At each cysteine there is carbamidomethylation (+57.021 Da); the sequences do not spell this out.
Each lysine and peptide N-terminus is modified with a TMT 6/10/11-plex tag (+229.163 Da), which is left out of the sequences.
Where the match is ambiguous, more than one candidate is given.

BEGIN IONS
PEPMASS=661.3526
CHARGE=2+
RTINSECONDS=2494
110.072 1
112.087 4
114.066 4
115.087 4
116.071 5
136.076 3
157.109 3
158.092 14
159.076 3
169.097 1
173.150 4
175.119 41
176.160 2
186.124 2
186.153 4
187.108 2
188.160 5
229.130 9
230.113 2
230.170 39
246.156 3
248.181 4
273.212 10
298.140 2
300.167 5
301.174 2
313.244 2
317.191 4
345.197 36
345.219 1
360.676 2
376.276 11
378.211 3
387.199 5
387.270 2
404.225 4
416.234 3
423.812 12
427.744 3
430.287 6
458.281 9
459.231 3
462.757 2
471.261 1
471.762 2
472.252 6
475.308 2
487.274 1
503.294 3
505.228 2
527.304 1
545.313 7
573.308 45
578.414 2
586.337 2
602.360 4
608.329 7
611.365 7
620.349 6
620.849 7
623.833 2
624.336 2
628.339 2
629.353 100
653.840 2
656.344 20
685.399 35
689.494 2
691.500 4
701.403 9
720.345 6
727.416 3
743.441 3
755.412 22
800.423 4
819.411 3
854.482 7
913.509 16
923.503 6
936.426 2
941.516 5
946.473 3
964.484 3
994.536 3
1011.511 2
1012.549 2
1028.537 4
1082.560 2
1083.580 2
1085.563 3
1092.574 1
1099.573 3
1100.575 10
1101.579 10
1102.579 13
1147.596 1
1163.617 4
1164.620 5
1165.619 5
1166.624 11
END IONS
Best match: DLN(deam)M(ox)VVSAAR, 0.99
Formula: C52[13C]4H97N14[15N]O19S
Monoisotopic mass: 1320.6910 Da
Mass error: -0.3 ppm
Matched intensity: 63%
Organism: Mus musculus
Precursor neutral mass: 1320.691 Da
Order taken from the database: none
Explained peaks: 112.087 = imm(R-NH3) | 157.109 = y1-H2O | 158.092 = y1-NH3 | 175.119 = y1 | 229.130 = y2-NH3 | 230.113 = internal-SAA | 230.170 = cleaved tag | 246.156 = y2 | 300.167 = y3-NH3 | 317.191 = y3 | 345.197 = b1 | 387.199 = y4-NH3 | 404.225 = y4 | 430.287 = a2 | 458.281 = b2 | 503.294 = y5 | 545.313 = a3 | 573.308 = b3 | 602.360 = y6 | 629.353 = parent-CH4SO++ | 656.344 = b4-CH4SO | 685.399 = y7-CH4SO | 720.345 = b4 | 755.412 = b5-CH4SO | 800.423 = y8-CH4SO | 819.411 = b5 | 854.482 = b6-CH4SO | 913.509 = y9-CH4SO | 941.516 = b7-CH4SO | 1012.549 = b8-CH4SO | 1147.596 = b9

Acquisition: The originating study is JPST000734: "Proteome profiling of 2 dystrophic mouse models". The sample material stems from Mus musculus. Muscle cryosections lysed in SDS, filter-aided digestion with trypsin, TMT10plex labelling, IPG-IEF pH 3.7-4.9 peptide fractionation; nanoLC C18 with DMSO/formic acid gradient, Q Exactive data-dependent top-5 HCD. Recorded for this sample: strain: C57BL/6 background; material: tibialis anterior muscle; health: mixed: healthy and Duchenne muscular dystrophy models; time: 16 weeks of age; multiplexed genotypes: wild type, mdx, mdx52 (3 mice each); fraction: IEF fraction 21. Protease used: trypsin. Spectra were acquired by HCD fragmentation; the instrument was Q Exactive.